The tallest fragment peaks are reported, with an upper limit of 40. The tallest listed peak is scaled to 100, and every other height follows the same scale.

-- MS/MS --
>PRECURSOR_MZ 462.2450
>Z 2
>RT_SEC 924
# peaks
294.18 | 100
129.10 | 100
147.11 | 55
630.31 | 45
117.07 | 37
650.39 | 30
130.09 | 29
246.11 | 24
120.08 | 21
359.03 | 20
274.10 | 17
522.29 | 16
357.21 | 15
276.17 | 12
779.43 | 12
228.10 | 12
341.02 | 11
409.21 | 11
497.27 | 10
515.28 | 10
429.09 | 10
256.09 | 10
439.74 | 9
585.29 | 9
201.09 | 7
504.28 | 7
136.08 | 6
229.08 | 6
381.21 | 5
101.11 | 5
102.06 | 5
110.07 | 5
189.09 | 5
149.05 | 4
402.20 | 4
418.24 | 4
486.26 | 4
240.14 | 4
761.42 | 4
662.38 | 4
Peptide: (+57.02)-SEKLDFK - good, 85%; or another sequence or form - speculative, 15%
Elemental formula: C41H66N10O14
Calculated monoisotopic mass: 922.4760 Da
Precursor mass error: -0.6 ppm
Bonds covered: 6 of 6
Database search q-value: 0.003
Protein: Microtubule-associated protein tau (MAPT, P10636)
Protein positions: 658-664
Protein's organism: Homo sapiens
Order not shown by the fragments: none
Annotation:
* 147.11 = y1
* 294.18 = y2
* 409.21 = y3
* 522.29 = y4
* 650.39 = y5
* 779.43 = y6
* 274.10 = b2
* 402.20 = b3
* 515.28 = b4
* 630.31 = b5
* 129.10 = y1-H2O
* 130.09 = y1-NH3
* 276.17 = y2-H2O
* 504.28 = y4-H2O
* 761.42 = y6-H2O
* 381.21 = y6-H2O^2
* 256.09 = b2-H2O
* 497.27 = b4-H2O
* 117.07 = a1
* 246.11 = a2
* 357.21 = internal-KLD
* 486.26 = internal-EKLD
* 101.11 = Imm-K
* 102.06 = Imm-E
* 120.08 = Imm-F

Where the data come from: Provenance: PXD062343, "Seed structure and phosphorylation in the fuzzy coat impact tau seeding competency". The biological material was derived from Homo sapiens. The study asks how tau filament core structure and phosphorylation of the disordered fuzzy coat affect tau seeding in primary neurons and mice. For the proteomics part, tau was phosphorylated in vitro with single kinases (CK1 delta, GSK3 beta, SAPK4) or a combination of all three. Excised gel bands were analysed by LC-MS/MS to map phosphorylation sites against untreated tau, with one run per treatment. The sample: treatment: SAPK4 (MAPK13) kinase. Digested with trypsin. Note that the data were acquired on Orbitrap Exploris 480 with HCD fragmentation.